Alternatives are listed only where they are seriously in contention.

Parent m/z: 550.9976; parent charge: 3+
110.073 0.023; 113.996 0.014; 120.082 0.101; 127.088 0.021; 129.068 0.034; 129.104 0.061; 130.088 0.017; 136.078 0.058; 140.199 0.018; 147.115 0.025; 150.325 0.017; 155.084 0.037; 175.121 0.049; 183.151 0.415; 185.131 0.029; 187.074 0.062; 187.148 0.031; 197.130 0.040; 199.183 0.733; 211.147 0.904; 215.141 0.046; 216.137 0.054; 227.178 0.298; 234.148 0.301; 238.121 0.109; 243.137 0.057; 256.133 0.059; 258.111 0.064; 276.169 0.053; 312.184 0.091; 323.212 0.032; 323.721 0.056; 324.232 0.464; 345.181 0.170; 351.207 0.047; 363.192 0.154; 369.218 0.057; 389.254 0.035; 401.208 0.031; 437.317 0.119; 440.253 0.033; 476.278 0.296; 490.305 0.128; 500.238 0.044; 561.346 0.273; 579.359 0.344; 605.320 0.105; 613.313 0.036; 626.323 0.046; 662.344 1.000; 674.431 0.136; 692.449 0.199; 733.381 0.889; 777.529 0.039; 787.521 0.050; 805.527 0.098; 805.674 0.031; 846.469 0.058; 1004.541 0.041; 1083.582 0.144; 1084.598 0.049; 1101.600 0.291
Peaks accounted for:
147.115 y1
234.148 y2
363.192 y3
476.278 y4
605.320 y5
662.344 y6
733.381 y7
846.469 y8
1004.541 y10
1101.600 y11
227.178 b2
324.232 b3
437.317 b4
805.527 b8
129.104 y1-H2O
130.088 y1-NH3
216.137 y2-H2O
345.181 y3-H2O
1083.582 y11-H2O
787.521 b8-H2O
199.183 a2
777.529 a8
127.088 int(PG-CO)
129.068 int(AG)
155.084 int(PG)
183.151 int(LP-CO)
185.131 int(IA)
187.074 int(GE)
187.148 int(TI-CO)
197.130 int(TI-H2O)
211.147 int(LP)
215.141 int(TI)
238.121 int(PGT-H2O)
243.137 int(EI)
256.133 int(PGT)
258.111 int(AGE)
369.218 int(LPGT)
440.253 int(PGTIA)
579.359 int(PLLPGT)
Candidate peptides:
1. LLPLLPGTIAGEIESK (confident)
Modifications: none
Monoisotopic mass: 1649.9604 Da
Error: +6.4 ppm
Explained intensity: 83%
Bonds covered: 13 of 15
Protein: Integrin beta-8 (ITGB8, P26012)
Protein positions: 354-369
Taxon: Homo sapiens
Stretches of unproven order: G7-T8

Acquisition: Sampled organism(s): Homo sapiens. The peptide ions were fragmented by HCD.